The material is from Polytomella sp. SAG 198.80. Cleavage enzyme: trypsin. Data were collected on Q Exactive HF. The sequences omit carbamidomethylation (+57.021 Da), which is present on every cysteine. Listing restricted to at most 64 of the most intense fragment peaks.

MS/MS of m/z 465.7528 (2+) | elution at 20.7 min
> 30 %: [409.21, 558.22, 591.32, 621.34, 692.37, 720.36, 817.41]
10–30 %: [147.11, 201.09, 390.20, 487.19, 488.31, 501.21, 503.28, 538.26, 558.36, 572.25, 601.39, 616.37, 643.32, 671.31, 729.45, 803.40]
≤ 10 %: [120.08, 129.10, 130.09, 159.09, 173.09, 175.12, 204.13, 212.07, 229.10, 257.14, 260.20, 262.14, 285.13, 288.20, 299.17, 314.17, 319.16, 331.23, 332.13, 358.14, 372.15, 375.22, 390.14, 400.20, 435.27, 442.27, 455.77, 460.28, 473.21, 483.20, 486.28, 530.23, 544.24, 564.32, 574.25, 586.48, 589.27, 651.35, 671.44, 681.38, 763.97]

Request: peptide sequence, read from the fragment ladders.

Precursor record: m/z 465.7528 | charge 2+ | neutral mass 929.491 Da.

y ions: C-terminus first, starting mass water plus a proton (19.018):
y1 147.11: +128.09 = K
y2 260.20: +113.09 = L/I
y3 331.23: +71.03 = A
y4 460.28: +129.05 = E
y5 591.32: +131.04 = M
y6 720.36: +129.04 = E
y7 817.41: +97.05 = P
Delta (MH+ - last y): 113.09 = L/I

Assigned peptide IPEMEALK, theoretical mass 929.489 Da. The ladders do not distinguish L from I.

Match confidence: 0.99
Ions assigned: 817.41 is y7, 720.36 is y6, 409.21 is y7++, 591.32 is y5, 558.22 is int PEMEA, 671.31 is b6, 643.32 is a6, 487.19 is int PEME, 147.11 is y1, 332.13 is int MEA, 129.10 is y1-H2O, 260.20 is y2, 331.23 is y3, 460.28 is y4, 314.17 is int EAL, 130.09 is y1-NH3, 358.14 is int PEM, 442.27 is y4-H2O, 390.14 is int EME, 400.20 is y7-H2O++
Apparently also in the isolation window: HFSEAQAGEFLR/3 at m/z 464.56, with 175.12 is y1, 285.13 is b2, 288.20 is y2, 435.27 is y3, 501.21 is b4, 564.32 is y4, 572.25 is b5, 621.34 is y5, 692.37 is y6